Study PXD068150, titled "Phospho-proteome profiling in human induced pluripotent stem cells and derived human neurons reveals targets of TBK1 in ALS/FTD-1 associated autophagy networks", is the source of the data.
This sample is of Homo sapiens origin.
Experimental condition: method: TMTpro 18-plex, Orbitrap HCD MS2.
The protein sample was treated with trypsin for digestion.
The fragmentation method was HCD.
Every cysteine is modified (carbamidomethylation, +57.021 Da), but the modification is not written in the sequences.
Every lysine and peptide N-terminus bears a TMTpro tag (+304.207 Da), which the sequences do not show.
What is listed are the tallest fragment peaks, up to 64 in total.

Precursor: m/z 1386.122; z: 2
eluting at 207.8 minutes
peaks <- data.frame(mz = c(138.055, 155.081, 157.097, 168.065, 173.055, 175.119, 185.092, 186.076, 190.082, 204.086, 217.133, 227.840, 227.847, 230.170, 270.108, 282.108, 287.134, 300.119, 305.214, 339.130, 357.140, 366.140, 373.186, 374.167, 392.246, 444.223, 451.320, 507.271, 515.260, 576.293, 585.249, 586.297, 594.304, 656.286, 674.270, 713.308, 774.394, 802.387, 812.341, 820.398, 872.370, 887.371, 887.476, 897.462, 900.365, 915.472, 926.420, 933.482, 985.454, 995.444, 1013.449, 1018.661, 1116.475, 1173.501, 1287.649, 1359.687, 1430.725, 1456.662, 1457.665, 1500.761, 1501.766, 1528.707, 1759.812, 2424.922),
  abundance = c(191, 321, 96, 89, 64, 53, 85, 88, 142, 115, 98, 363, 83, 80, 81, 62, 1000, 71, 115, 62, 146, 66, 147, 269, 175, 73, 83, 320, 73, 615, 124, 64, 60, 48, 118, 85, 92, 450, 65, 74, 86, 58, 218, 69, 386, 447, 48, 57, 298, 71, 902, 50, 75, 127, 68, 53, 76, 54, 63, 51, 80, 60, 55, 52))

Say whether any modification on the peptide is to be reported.
Yes. Present: phosphorylation on S3.

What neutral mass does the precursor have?
The value is 2770.229 Da, the product of (m/z − 1.00728) and 2.

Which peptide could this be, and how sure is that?
SDS(+79.97)PEIPFQAAAGPSDGLDASSPGN (prob. 99%)

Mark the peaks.
287.134 is y3+ | 1013.449 is b6+ | 576.293 is b3-H3PO4+ | 802.387 is b5-H3PO4+ | 915.472 is b6-H3PO4+ | 900.365 is b5+ | 155.081 is int(GP) | 507.271 is b2+ | 985.454 is a6+ | 374.167 is y4+ | 392.246 is b1+ | 373.186 is int(PFQ) | 357.140 is y4-NH3+ | 190.082 is y2+ | 1173.501 is y13+ | 585.249 is int(PSDGLD) | 674.270 is b3+ | 305.214 is intact tag | 157.097 is int(PS-CO) | 872.370 is a5+ | 185.092 is int(PS) | 270.108 is y3-NH3+ | 1501.766 is b12-H3PO4+ iso1 | 1116.475 is y12+ | 515.260 is int(PFQAA) | 444.223 is int(PFQA) | 995.444 is b6-H2O+ | 300.119 is int(PSD) | 1287.649 is b9-H3PO4+ | 586.297 is int(PFQAAA) | 173.055 is y2-NH3+ | 1457.665 is b10+ iso1 | 282.108 is int(PSD-H2O) | 1456.662 is b10+ | 1500.761 is b12-H3PO4+

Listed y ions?
y2, y3, y4, y12 and y13.

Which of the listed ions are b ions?
b1, b2, b3, b5, b6 and b10.

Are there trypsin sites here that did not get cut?
Missed cleavages: none.

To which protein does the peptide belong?
TP53-binding protein 1 (TP53BP1, Q12888), residues 1460 to 1484.